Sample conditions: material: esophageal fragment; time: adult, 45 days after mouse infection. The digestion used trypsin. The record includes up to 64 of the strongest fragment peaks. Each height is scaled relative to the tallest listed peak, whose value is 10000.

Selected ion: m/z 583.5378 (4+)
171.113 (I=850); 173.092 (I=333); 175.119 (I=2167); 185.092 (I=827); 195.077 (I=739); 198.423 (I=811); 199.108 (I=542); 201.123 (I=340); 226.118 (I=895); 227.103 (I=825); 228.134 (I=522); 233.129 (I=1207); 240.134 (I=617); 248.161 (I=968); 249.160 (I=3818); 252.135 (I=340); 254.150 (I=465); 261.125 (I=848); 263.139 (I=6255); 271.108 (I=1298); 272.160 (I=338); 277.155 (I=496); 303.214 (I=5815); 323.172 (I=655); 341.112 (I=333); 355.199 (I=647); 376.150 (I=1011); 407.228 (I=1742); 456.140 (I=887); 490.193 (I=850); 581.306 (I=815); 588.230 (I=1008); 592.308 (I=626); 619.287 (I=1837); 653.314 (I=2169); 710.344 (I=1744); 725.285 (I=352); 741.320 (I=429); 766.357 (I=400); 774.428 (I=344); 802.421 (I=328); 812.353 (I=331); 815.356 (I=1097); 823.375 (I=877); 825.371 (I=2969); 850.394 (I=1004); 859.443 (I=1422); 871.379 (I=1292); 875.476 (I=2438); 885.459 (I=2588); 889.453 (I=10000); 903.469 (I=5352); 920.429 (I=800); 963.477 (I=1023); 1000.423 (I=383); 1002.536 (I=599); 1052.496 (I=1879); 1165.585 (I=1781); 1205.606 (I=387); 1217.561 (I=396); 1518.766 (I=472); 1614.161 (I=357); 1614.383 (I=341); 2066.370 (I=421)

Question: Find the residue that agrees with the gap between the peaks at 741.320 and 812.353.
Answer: For a gap of 71.033, the match is alanine (A), with residue mass 71.037.

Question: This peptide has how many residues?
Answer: Length: 20 residues.

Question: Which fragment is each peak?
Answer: y1+ +R = 175.119 | y2+ +K = 303.214 | y4+ +YD = 581.306 | y5+ +E = 710.344 | y6+ +D = 825.371 | y8+ +NI = 1052.496 | y9+ +L = 1165.585 | b4+ = 490.193 | b7+ +PPG = 741.320 | b8+ +A = 812.353 | b2-NH3+ = 195.077 | int(PGA) = 226.118 | int(PPG) = 252.135 | int(PPGA) = 323.172 | int(PEK) = 355.199 | int(PYD) = 376.150

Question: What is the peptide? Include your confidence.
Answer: NPYDPPGAPEKLNIDEYDKR
Estimated probability: 99%
Likely co-fragmented peptide: YLSNRPATPF [z=2] - y2+ = 263.139 | b2+ = 277.155 | b7+ = 802.421 | y8+ = 889.453 | b8+ = 903.469 | y9+ = 1002.536